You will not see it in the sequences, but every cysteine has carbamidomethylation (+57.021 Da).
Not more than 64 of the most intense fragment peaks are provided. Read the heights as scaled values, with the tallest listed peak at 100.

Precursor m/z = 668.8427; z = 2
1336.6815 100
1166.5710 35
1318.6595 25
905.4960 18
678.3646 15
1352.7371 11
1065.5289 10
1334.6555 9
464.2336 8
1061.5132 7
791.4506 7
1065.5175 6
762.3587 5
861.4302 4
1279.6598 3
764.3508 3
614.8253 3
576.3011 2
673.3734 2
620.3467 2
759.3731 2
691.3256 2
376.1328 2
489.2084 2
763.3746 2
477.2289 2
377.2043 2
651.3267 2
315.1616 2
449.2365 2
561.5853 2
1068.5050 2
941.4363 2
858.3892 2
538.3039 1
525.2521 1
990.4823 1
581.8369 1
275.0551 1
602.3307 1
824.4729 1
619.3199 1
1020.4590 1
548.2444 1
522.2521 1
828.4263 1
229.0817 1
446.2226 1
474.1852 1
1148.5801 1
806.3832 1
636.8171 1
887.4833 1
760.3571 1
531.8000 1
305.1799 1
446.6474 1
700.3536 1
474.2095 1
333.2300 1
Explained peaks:
mz,ion
377.2043,y3
464.2336,y4
678.3646,y5
791.4506,y6
905.4960,y7
1065.5289,y8
1166.5710,y9
1279.6598,y10
1061.5132,b9
446.2226,y4-H2O
887.4833,y7-H2O
1148.5801,y9-H2O
1336.6815,precursor
Potential peptides:
  GITCNIK(hib)STEK, 90%
Elemental formula: C55H97N15O21S | Intensity explained: 62% | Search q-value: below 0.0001 | Observed mass: 1335.671 Da | Order not shown by the fragments: E10-K11

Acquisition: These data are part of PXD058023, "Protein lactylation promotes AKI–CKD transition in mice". The sample comes from Mus musculus. Sample conditions: material: kidney. The digesting enzyme was trypsin. Instrument used: timsTOF Pro. Note that fragments of known charge are reported as if singly charged.